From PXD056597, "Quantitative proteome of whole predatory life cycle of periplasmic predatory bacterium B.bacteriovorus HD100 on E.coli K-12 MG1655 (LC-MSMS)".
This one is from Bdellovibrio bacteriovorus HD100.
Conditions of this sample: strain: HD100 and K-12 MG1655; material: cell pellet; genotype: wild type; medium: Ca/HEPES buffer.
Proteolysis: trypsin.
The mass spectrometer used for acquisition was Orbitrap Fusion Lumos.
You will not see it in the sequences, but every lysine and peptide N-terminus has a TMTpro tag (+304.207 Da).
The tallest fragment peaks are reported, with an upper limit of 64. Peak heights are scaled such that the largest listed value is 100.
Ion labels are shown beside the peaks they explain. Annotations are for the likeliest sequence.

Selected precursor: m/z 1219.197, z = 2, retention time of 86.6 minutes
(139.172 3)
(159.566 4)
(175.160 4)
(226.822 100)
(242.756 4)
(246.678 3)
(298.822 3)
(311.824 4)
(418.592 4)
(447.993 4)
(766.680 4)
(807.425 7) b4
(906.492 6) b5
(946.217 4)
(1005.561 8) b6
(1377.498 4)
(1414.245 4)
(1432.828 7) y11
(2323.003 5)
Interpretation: EMEIVVPDSQLSLAIGK [60%] / something unlisted [40%]
Neutral mass: 2436.379 Da